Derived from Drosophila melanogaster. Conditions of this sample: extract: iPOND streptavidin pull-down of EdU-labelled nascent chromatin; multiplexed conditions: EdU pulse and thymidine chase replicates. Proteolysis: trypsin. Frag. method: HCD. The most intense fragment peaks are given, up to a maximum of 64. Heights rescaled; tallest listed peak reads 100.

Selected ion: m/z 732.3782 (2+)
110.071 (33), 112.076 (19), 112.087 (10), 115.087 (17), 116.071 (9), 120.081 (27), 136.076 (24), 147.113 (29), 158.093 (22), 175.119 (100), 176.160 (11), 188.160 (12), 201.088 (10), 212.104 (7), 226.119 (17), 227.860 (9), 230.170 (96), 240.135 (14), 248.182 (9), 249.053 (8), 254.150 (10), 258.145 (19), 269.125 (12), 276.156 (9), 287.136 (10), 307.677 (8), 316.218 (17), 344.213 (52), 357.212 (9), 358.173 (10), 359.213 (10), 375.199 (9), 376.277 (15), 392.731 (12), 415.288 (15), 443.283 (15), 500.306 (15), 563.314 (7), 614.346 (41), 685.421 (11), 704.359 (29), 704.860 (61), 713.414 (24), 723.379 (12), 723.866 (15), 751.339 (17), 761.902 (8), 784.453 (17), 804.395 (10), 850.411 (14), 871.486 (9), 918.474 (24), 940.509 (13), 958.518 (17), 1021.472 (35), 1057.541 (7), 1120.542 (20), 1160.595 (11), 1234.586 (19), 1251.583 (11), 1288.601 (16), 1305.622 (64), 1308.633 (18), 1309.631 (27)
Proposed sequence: (+229.16)-NVGNVASSMAER
Confidence in the match: secure, 99%
Could also be: none
Theoretical neutral mass: 1462.7401 Da | Cleavages seen: 11 of 11 | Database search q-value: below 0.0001 | Protein: Prohibitin (Phb2, A8DYI6) | Stretches of unproven order: none
Annotated peaks: 112.087 (immonium R-NH3) | 158.093 (y1-NH3) | 175.119 (y1) | 230.170 (whole tag) | 240.135 (int(VAS-H2O)) | 258.145 (int(VAS)) | 287.136 (y2-NH3) | 316.218 (a1) | 344.213 (b1) | 358.173 (y3-NH3) | 375.199 (y3) | 415.288 (a2) | 443.283 (b2) | 500.306 (b3) | 614.346 (b4) | 685.421 (a5) | 713.414 (b5) | 723.379 (p-H2O^2+) | 723.866 (p-NH3^2+) | 751.339 (y7) | 784.453 (b6) | 850.411 (y8) | 871.486 (b7) | 940.509 (b8-H2O) | 958.518 (b8) | 1021.472 (y10) | 1120.542 (y11) | 1160.595 (b10)